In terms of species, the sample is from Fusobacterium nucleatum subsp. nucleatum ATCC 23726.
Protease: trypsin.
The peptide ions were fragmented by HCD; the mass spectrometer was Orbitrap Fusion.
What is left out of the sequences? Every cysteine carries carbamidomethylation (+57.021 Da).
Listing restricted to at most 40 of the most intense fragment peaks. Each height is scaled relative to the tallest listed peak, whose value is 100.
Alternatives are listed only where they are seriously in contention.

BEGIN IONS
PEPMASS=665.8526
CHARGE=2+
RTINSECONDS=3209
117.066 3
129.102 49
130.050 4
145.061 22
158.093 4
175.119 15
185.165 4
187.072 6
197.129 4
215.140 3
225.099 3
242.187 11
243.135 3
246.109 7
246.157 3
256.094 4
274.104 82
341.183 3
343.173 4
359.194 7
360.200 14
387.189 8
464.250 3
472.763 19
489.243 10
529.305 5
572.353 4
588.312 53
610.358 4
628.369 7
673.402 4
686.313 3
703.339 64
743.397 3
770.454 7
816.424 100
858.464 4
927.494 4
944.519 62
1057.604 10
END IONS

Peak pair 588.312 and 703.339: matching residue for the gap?
They sit 115.027 apart, and that matches aspartate (D) (residue mass 115.027).

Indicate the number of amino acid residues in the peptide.
Residue count: 12.

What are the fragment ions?
  175.119 y1
  246.157 y2
  360.200 y3
  489.243 y4
  588.312 y5
  703.339 y6
  816.424 y7
  944.519 y8
  472.763 y8++
  1057.604 y9
  529.305 y9++
  145.061 b2
  274.104 b3
  387.189 b4
  628.369 b6
  743.397 b7
  158.093 y1-NH3
  343.173 y3-NH3
  686.313 y6-NH3
  927.494 y8-NH3
  464.250 y8-NH3++
  256.094 b3-H2O
  610.358 b6-H2O
  117.066 a2
  246.109 a3
  359.194 a4
  187.072 internal GE
  215.140 internal EI-CO
  242.187 internal IK
  243.135 internal EI

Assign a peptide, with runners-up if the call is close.
SGEIKLDVENAR
Estimated probability: 99%
Runners-up: -

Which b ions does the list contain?
b2, b3, b4, b6 and b7.

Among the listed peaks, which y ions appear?
y1, y2, y3, y4, y5, y6, y7, y8 and y9.